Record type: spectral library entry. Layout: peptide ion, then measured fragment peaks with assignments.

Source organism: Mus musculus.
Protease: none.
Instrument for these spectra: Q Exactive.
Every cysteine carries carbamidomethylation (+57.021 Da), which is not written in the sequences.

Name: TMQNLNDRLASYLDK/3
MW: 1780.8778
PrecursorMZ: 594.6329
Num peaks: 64
101.071 11 imm Q
102.055 5
104.053 7 imm M
110.071 10
113.071 3
116.071 7
120.081 19
129.102 35 y1-18
130.049 4
130.086 8 y1-17
136.075 22 imm Y
147.076 6
147.112 13 y1
157.096 41
169.096 3
185.091 3
185.164 5
200.138 3 internal NL-28
201.123 4
205.099 37 a2
228.134 3 internal NL
233.094 9 b2
235.106 4
239.094 9
244.129 3 y2-18
262.139 13 y2
283.142 4
286.009 7
299.061 8
355.067 28
357.066 19
373.079 3
375.221 4 y3
419.993 3
538.286 3 y4
569.009 10
625.312 4 y5
696.353 3 y6
703.367 8
711.130 39
747.150 4
766.393 8 y13-18(2+)
778.385 3
965.526 6 y8
1189.463 6
1194.597 15 y10
1288.652 4
1307.685 17 y11
1385.660 10
1403.710 3 y12-18
1421.731 48 y12
1432.716 3
1458.724 4
1471.722 6
1514.752 5
1518.794 4
1531.779 11 y13-18
1532.766 64 y13-17
1549.788 100 y13
1560.753 4
1645.798 4
1680.819 22 y14
1764.871 5
1782.950 10
Confidence: 99%